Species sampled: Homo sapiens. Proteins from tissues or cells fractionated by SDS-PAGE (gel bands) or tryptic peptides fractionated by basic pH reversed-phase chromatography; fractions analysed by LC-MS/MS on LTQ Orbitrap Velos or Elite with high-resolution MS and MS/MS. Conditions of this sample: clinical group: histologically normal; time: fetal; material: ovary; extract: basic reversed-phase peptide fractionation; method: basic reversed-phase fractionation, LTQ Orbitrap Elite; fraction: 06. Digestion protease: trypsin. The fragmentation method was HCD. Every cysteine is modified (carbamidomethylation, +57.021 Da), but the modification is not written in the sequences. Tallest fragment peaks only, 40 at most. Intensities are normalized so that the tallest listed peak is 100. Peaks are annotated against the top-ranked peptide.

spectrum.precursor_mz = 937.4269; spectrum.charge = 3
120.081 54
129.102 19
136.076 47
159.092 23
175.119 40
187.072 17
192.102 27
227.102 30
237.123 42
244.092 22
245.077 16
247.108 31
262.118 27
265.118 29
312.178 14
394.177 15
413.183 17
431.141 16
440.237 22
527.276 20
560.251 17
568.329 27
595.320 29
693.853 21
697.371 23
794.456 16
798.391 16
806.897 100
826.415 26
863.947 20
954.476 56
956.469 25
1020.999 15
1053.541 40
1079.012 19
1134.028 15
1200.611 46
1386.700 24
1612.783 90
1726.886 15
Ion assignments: y1 = 175.119 | y2 = 312.178 | y3 = 440.237 | y4 = 568.329 | y5 = 697.371 | y6 = 826.415 | y7 = 954.476 | y8 = 1053.541 | y8++ = 527.276 | y9 = 1200.611 | y10 = 1386.700 | y10++ = 693.853 | y12 = 1612.783 | y12++ = 806.897 | y15++ = 956.469 | y16++ = 1020.999 | b2 = 265.118 | y12-NH3++ = 798.391 | y18-H2O++ = 1134.028 | b2-H2O = 247.108 | b3-H2O = 394.177 | a2 = 237.123 | EG internal = 187.072 | PE internal = 227.102 | NE internal = 244.092 | ED internal = 245.077 | FN internal = 262.118 | PEW internal = 413.183 | EDEG internal = 431.141 | PEWF internal = 560.251 | F immonium = 120.081 | Y immonium = 136.076 | W immonium = 159.092
Assignment: YTFNEDEGELPEWFVQEEKQHR
ID confidence: 99%
Mass error: -1.1 ppm; Matched intensity: 88%; Protein's organism: Homo sapiens; Measured neutral mass: 2809.259 Da